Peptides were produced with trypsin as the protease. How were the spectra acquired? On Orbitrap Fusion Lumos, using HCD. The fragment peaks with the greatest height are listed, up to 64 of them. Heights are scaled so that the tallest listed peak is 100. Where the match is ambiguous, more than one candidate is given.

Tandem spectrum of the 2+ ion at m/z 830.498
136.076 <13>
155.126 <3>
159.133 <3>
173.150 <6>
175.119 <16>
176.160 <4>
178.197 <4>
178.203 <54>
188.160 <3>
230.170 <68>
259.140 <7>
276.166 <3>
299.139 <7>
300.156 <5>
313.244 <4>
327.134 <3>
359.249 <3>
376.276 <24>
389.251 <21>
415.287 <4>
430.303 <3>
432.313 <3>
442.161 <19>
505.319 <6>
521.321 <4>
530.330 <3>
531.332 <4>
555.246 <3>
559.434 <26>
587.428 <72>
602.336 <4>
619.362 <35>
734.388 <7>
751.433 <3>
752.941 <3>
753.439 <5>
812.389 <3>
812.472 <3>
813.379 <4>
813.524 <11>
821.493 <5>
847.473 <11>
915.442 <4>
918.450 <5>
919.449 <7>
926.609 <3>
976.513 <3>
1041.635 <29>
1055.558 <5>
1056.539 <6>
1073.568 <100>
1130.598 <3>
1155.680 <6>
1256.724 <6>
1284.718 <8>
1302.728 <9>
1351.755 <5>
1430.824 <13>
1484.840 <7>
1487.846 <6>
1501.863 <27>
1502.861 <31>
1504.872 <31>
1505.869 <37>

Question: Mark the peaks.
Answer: 376.276 = y1; 505.319 = y2; 619.362 = y3; 734.388 = y4; 847.473 = y5; 976.513 = y6; 1073.568 = y7; 587.428 = b1; 813.524 = b3; 926.609 = b4; 1041.635 = b5; 521.321 = b5++; 1155.680 = b6; 1284.718 = b7; 359.249 = y1-NH3; 602.336 = y3-NH3; 1055.558 = y7-H2O; 1056.539 = y7-NH3; 559.434 = a1; 1256.724 = a7; 821.493 = parent-H2O++; 230.170 = cleaved tag

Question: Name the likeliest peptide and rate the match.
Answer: [+229.1629]-K[+229.1629]PELDNEK[+229.1629]
Probability: 99%

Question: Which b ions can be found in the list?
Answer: b1, b3, b4, b5, b6 and b7.